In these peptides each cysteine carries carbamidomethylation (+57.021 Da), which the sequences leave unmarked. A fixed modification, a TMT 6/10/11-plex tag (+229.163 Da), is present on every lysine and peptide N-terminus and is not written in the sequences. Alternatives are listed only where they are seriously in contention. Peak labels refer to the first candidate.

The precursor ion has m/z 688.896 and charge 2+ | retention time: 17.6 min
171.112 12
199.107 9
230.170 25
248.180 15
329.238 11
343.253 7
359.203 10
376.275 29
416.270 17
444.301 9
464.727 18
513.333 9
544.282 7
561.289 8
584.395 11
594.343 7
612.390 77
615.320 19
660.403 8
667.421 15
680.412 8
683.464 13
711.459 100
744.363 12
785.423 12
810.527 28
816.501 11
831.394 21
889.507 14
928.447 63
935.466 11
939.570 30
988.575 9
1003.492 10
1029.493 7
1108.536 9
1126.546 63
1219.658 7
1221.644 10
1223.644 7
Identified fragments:
* 376.28 = y1
* 816.50 = y5
* 561.29 = b3
* 230.17 = tag ion
Peptide: EMAPTIEK (confidence 90%)
Mods: only the fixed ones
Calculated mass: 1375.7787 Da
Matched intensity: 9%
Backbone bonds with an ion: 2 of 7
Source protein: 3-methyl-2-oxobutanoate hydroxymethyltransferase (CTHT_0040620, G0SA12)
Protein's organism: Chaetomium thermophilum
Neutral mass: 1375.777 Da
Residues whose order the peaks leave open: E1-A3, P4-E7
Likely co-fragmented peptide: VSPVVVEPTPSEANAPSR, charge 3, m/z 689.04; its peaks: y3 359.20, b2 416.27, y5 544.28, b4 612.39, y6 615.32, b5 711.46, y7 744.36, b6 810.53, y8 831.39, y9 928.45, b7 939.57, y10 1029.49, y11 1126.55

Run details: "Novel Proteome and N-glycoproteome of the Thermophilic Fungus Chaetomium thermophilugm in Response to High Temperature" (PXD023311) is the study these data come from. Sample organism: Thermochaetoides thermophila. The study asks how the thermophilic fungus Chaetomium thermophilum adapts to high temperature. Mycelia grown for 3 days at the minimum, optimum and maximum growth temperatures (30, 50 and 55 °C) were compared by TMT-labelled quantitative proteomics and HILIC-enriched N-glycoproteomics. The proteins had been digested by trypsin. For these measurements the instrument was Q Exactive Plus and fragmentation was done by HCD.